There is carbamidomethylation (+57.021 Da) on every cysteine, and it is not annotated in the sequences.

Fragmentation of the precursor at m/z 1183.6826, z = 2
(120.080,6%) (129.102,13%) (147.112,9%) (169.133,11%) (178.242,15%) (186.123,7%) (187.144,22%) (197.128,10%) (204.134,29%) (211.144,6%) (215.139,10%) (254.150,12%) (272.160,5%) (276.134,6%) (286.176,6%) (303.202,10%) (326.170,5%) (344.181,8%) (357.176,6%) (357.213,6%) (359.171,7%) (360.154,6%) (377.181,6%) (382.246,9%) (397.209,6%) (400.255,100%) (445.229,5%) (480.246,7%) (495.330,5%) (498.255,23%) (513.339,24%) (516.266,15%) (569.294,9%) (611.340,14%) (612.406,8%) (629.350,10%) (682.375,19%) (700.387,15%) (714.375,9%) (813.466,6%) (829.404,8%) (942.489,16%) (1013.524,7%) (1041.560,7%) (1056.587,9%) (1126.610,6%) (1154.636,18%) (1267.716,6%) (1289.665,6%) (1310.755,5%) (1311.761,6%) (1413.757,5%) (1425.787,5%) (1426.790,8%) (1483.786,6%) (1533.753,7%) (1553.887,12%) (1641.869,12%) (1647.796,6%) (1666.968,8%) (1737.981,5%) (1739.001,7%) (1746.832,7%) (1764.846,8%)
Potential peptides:
* TIETALAIKDGATQIDIVLPVGK | 0.99
Matched intensity: 69%
Bonds covered: 17 of 22
Stretches of unproven order: T1-I2, G11-Q14, I15-D16
Labelled peaks:
(120.080,6%) [?] (129.102,13%) [y1-H2O] (147.112,9%) [y1] (169.133,11%) [?] (178.242,15%) [?] (186.123,7%) [y2-H2O] (187.144,22%) [a2] (197.128,10%) [b2-H2O] (204.134,29%) [y2] (211.144,6%) [int(LP)] (215.139,10%) [b2] (254.150,12%) [int(PVG)] (272.160,5%) [?] (276.134,6%) [?] (286.176,6%) [y3-NH3] (303.202,10%) [y3] (326.170,5%) [b3-H2O] (344.181,8%) [b3] (357.176,6%) [int(QID)] (357.213,6%) [int(IKD)] (359.171,7%) [?] (360.154,6%) [?] (377.181,6%) [?] (382.246,9%) [y4-H2O] (397.209,6%) [?] (400.255,100%) [y4] (445.229,5%) [b4] (480.246,7%) [?] (495.330,5%) [?] (498.255,23%) [b5-H2O] (513.339,24%) [y5] (516.266,15%) [b5] (569.294,9%) [?] (611.340,14%) [b6-H2O] (612.406,8%) [y6] (629.350,10%) [b6] (682.375,19%) [b7-H2O] (700.387,15%) [b7] (714.375,9%) [?] (813.466,6%) [b8] (829.404,8%) [?] (942.489,16%) [?] (1013.524,7%) [?] (1041.560,7%) [?] (1056.587,9%) [b10] (1126.610,6%) [?] (1154.636,18%) [?] (1267.716,6%) [?] (1289.665,6%) [?] (1310.755,5%) [y13] (1311.761,6%) [y13+i] (1413.757,5%) [b14] (1425.787,5%) [y14] (1426.790,8%) [y14+i] (1483.786,6%) [?] (1533.753,7%) [?] (1553.887,12%) [y15] (1641.869,12%) [b16] (1647.796,6%) [?] (1666.968,8%) [y16] (1737.981,5%) [?] (1739.001,7%) [?] (1746.832,7%) [?] (1764.846,8%) [?]

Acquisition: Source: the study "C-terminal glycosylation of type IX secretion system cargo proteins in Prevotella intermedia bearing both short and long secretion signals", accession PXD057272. This one is from Prevotella intermedia ATCC 25611 = DSM 20706. Enzyme: trypsin. Measurements were performed with Orbitrap Fusion Lumos as the instrument.